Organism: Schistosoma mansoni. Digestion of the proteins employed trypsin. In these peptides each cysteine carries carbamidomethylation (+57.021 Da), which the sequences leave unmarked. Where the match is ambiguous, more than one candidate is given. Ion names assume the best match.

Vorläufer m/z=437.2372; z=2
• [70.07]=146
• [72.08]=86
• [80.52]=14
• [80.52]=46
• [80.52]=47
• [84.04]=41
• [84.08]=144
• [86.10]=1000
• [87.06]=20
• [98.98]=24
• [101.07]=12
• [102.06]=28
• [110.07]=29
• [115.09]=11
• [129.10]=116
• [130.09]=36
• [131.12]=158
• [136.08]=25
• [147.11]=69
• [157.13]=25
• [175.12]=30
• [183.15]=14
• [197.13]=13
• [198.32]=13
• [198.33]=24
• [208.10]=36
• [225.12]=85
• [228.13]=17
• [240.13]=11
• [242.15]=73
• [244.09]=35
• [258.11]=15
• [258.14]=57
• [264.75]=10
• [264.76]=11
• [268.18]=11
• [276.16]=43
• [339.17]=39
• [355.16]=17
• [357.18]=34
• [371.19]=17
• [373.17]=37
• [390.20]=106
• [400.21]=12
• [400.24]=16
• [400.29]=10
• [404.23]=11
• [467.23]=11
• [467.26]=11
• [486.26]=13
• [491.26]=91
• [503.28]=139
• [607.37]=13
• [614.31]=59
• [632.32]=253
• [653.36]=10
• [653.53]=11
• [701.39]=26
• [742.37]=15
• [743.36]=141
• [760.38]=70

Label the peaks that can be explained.
ion	m/z
y1+	147.11
y2+	276.16
y3+	390.20
y4+	503.28
y5+	632.32
y6+	760.38
b2+	242.15
b3+	371.19
y1-H2O+	129.10
y1-NH3+	130.09
y2-H2O+	258.14
y3-NH3+	373.17
y4-NH3+	486.26
y5-H2O+	614.31
y6-H2O+	742.37
y6-NH3+	743.36
b2-NH3+	225.12
internal LN	228.13
internal NE	244.09
internal QE	258.11
internal ELN-H2O	339.17
internal ELN	357.18
immonium E-H2O	84.04
immonium K-NH3	84.08
immonium L/I	86.10
immonium N	87.06
immonium Q	101.07
immonium E	102.06

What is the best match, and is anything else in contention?
LQELNEK
Confidence: 99%
Looks chimeric with: KRPPQPLSAASR [z=3] - y1+ 175.12, y4+ 404.23, y5+ 491.26, b5+ 607.37, y7+ 701.39